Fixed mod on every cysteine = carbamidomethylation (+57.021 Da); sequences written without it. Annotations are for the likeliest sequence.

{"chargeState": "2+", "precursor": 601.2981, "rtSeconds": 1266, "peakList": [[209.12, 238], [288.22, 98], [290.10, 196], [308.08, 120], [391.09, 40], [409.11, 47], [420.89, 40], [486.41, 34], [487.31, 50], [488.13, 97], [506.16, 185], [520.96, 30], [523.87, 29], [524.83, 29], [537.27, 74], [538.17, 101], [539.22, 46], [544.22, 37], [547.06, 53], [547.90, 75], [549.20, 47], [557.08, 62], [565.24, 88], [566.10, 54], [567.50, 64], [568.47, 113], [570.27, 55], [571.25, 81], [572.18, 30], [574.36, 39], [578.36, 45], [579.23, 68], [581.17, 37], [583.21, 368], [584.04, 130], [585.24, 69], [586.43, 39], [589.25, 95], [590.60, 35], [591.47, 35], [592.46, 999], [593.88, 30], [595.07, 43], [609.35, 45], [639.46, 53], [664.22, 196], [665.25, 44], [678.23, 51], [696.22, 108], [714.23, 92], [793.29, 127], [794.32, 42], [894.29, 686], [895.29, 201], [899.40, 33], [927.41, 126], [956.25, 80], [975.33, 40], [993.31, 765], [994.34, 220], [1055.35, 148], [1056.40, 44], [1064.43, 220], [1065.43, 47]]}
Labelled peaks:
209.12: b2+
288.22: y5-H2O++
290.10: b3-H2O+
308.08: b3+
488.13: y4-H2O+
506.16: y4+
538.17: b5+
539.22: b5+ isotope
581.17: a6+
592.46: p-H2O++
609.35: b6+
664.22: y6+
665.25: y6+ isotope
678.23: b7-H2O+
696.22: b7+
793.29: y7+ or b8+
894.29: y8+
895.29: y8+ isotope
956.25: b9+
975.33: y9-H2O+
993.31: y9+
994.34: y9+ isotope
1055.35: b10+
1056.40: b10+ isotope
1064.43: y10+
1065.43: y10+ isotope
Proposed peptides:
- HAVTEASPM[Dioxidation]VK [0.80]
- other [0.20]

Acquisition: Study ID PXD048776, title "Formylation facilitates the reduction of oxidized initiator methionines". organism=Escherichia coli. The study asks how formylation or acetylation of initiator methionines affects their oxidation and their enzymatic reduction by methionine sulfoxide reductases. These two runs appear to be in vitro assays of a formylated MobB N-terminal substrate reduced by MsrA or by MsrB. Proteolysis was carried out with trypsin. MS/MS fragmentation: CID. Fragments were measured at unit resolution, so match them within 0.5 m/z.